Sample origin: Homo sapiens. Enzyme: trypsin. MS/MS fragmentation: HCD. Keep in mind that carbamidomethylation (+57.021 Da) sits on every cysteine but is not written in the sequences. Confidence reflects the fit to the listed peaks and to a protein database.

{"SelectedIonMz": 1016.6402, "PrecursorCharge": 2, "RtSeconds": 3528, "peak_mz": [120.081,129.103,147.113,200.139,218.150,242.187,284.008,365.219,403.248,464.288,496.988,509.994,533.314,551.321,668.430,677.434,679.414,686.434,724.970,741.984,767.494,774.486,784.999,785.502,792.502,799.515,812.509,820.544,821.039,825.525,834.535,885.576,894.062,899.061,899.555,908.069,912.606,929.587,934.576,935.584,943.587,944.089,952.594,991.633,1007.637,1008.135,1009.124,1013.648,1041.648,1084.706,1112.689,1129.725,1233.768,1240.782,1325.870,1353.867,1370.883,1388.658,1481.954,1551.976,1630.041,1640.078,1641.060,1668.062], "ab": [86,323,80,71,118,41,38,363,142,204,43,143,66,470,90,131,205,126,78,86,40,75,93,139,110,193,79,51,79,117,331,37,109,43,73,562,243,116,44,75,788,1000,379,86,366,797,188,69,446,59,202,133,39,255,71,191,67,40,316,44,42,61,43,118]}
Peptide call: VFRGLLLLEAKLKSVFAK
Confidence: 99%
Monoisotopic mass: 2031.2609 Da
Matched intensity: 83%
From protein: GrpE protein homolog 2, mitochondrial (GRPEL2, Q8TAA5)
Position in protein: 143-160
Neutral mass: 2031.266 Da
Fragment annotation:
ion	m/z
b17(2+) iso1	944.089
parent-17(2+)	1008.135
b17(2+)	943.587
b16(2+)	908.069
y5	551.321
b9	1041.648
parent-18(2+)	1007.637
y3	365.219
b15(2+)	834.535
y1-18	129.103
b13	1481.954
b11	1240.782
b8	912.606
y6	679.414
y4	464.288
b10	1112.689
b7	799.515
b12	1353.867
b3	403.248
b14(2+) iso1	785.502
b12(2+)	677.434
b6	686.434
y2	218.150
b15	1668.062
b15-18(2+)	825.525
y7	792.502
b14(2+)	784.999
b6-18	668.430
y9	991.633
imm. F	120.081
y1	147.113
y7-18	774.486
b16-17(2+)	899.555
y2-18	200.139
a12	1325.870
a9	1013.648
y5-18	533.314
b14-17	1551.976
b17-18(2+)	934.576
b16-18(2+)	899.061
y15	1630.041
int. KL	242.187
y11	1233.768